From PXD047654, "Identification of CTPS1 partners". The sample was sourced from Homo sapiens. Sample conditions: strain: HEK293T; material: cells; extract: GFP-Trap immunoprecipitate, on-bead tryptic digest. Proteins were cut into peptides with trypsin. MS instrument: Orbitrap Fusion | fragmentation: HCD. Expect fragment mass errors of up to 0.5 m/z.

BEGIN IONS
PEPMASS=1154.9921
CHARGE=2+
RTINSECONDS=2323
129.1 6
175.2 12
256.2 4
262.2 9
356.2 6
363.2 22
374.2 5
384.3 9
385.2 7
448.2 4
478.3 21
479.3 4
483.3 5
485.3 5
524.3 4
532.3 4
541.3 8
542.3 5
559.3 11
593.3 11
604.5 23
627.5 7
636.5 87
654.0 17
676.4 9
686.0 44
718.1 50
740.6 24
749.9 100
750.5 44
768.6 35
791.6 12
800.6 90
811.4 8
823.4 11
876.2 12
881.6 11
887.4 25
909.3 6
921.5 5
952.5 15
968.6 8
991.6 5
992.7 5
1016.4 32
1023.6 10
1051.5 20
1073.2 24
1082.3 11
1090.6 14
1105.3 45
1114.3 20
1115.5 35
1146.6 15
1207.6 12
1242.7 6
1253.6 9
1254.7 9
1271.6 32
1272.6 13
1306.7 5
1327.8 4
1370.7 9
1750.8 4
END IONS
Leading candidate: TGSQGQC(+47.98)TQVRVEFM(+15.99)DDTSR
Est. probability: 0.90
Modified residues: trioxidation on C7 and oxidation on M15 | Elemental formula: C89H145N29O39S2 | Intensity explained: 58% | Bond coverage: 14 of 19 | Taxon: Homo sapiens | Precursor neutral mass: 2307.970 Da | Residues whose order the peaks leave open: T1-Q4, G5-Q6, F14-M15
Peak identities: y12(2+) (749.9) | y13(2+) (800.6) | y10(2+) (636.5) | y11(2+) (686.0) | y9 (1115.5) | y10 (1271.6) | y8 (1016.4) | y7 (887.4) | y3 (363.2) | y4 (478.3) | y10 M+1 (1272.6) | y1 (175.2) | y14(2+) (876.2) | y13-18(2+) (791.6) | y5 (593.3) | b6 (559.3) | y17-18(2+) (1023.6) | y10-18 (1253.6) | y11 (1370.7) | y2 (262.2) | y10-18 M+1 (1254.7) | y16(2+) (968.6) | b8 (811.4) | b6-18 (541.3) | y10-18(2+) (627.5) | b4-18 (356.2) | b4 (374.2) | b9-18 (921.5) | y14 (1750.8) | y4 M+1 (479.3)